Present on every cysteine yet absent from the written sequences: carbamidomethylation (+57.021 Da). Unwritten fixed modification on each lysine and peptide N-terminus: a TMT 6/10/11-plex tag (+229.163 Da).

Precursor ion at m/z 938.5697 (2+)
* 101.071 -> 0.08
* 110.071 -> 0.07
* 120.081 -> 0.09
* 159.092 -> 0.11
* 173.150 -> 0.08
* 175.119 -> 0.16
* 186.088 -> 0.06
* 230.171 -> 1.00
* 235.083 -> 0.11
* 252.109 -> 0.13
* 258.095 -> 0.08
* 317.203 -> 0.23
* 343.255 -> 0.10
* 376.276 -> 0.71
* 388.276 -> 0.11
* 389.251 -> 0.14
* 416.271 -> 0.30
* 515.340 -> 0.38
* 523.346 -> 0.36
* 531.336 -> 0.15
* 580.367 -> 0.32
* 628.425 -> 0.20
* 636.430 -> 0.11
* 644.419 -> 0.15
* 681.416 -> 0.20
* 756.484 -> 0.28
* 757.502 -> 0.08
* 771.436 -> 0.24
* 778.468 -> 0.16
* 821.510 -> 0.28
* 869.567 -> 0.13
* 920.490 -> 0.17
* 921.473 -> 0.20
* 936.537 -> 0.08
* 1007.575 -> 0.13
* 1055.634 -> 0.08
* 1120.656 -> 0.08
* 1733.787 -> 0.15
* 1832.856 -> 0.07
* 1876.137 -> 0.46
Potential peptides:
* SVVLQLADGQIFK, 0.99
Modified residues: only the fixed ones
Chemical formula: C81[13C]8H148N18[15N]2O23
Precursor mass error: +0.7 ppm
Share of listed intensity explained: 64%
Bond coverage: 11 of 12
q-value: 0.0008
Species: Homo sapiens
Residues whose order the peaks leave open: G9-Q10
Identified fragments: immonium Q 101.071 | immonium F 120.081 | int(GQ) 186.088 | whole tag 230.171 | b1 317.203 | y1 376.276 | a2 388.276 | b2 416.271 | b3 515.340 | y2 523.346 | b4 628.425 | y3 636.430 | b5 756.484 | y5 821.510 | b6 869.567 | y6 936.537 | y7 1007.575 | b8 1055.634 | y8 1120.656 | precursor 1876.137

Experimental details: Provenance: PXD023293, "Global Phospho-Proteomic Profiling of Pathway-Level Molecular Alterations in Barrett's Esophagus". Source organism: Homo sapiens. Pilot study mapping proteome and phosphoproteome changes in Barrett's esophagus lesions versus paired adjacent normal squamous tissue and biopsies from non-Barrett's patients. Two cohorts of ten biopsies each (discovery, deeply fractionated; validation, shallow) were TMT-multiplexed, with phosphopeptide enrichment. Experimental condition: material: esophageal biopsy; multiplexed: Barrett's esophagus, paired adjacent normal and non-Barrett's control biopsies. Proteins were digested with trypsin. The peptides were measured on Q Exactive HF-X. Peaks come from MaxQuant's processed lists, in which most multiply charged fragments are given as 1+.